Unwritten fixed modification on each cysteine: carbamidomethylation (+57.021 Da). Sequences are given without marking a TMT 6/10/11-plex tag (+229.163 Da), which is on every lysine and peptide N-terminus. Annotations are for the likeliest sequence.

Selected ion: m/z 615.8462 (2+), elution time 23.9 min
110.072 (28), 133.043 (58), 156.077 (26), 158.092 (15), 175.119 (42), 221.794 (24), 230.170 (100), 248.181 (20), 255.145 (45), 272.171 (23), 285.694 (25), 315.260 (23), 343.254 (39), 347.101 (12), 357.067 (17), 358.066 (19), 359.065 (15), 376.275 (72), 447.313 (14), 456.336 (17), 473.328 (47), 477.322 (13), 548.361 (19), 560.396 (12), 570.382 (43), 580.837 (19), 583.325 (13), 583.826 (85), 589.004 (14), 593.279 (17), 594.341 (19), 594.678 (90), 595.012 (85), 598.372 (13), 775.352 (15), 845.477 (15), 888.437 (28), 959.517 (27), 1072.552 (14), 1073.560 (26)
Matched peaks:
m/z 175.119: y1 +R
m/z 272.171: y2 +P
m/z 775.352: y7
m/z 888.437: y8 +L
m/z 343.254: b1 +I
m/z 456.336: b2 +L
m/z 845.477: b6
m/z 959.517: b7 +N
m/z 158.092: y1-NH3
m/z 255.145: y2-NH3
m/z 315.260: a1
m/z 133.043: imm. C(cam)
m/z 230.170: tag ion
Call: ILCTGANPR (99%)
Formula: C49[13C]4H92N15[15N]O15S
Monoisotopic mass: 1229.6753 Da
Matched intensity: 36%
Bond coverage: 5 of 8
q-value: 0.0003
Neutral mass: 1229.678 Da
Residues whose order the peaks leave open: C3-A6

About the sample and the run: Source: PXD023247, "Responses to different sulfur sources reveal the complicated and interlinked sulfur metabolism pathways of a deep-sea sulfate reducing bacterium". Origin (species): Oceanidesulfovibrio marinus. Conditions of this sample: run type: fraction series; strain: CS1; material: cells. Proteins were subjected to digestion with trypsin. Instrument: Q Exactive Plus; fragmentation: HCD.